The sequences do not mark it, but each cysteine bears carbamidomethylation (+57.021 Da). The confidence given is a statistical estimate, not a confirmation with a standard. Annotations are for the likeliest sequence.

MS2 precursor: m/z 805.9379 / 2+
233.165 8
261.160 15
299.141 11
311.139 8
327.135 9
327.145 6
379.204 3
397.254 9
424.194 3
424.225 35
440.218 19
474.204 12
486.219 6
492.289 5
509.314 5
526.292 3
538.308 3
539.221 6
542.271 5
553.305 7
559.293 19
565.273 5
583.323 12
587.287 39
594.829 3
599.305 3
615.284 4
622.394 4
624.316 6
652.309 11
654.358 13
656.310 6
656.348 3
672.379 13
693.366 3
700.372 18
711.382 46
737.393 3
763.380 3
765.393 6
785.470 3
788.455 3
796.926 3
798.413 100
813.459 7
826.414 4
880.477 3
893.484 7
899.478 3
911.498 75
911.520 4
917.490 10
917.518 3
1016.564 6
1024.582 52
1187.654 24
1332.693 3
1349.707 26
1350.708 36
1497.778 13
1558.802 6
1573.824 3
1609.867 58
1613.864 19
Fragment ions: a2 233.17, b2 261.16, int(YY-CO) 299.14, int(FY) 311.14, int(YY) 327.14, y3 397.25, b3 424.23, int(YYL) 440.22, int(FYY) 474.20, int(YYLL) 553.31, a4 559.29, y5 583.32, b4 587.29, y6 654.36, a5 672.38, y7-H2O 693.37, b5 700.37, y7 711.38, precursor-H2O(2+) 796.93, y8 798.41, b6 813.46, y9-H2O 893.48, y9 911.50, y10 1024.58, y11 1187.65, y12-H2O 1332.69, y12 1350.71, y13 1497.78
Interpretation: IFYYLLSGAGEHLK (99%)
Chemical formula: C78H115N17O20 | Monoisotopic mass: 1609.8504 Da | Error: +6.7 ppm | Share of listed intensity explained: 71% | Bond coverage: 10 of 13 | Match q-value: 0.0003 | Protein: Myosin-9 (Myh9, Q8VDD5) | Location: 276-289 | Neutral mass: 1609.861 Da | Termini: one end was not made by the enzyme | Stretches of unproven order: G10-E11, H12-K14

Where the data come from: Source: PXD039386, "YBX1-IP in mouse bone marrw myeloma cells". Sample organism: Mus musculus. Experimental condition: material: bone marrow myeloma cells; treatment: immunoprecipitation with anti-YBX1 antibody; extract: YBX1 immunoprecipitate, in-gel trypsin digest. The enzyme used for digestion was trypsin. How were the spectra acquired? On Q Exactive HF, using CID.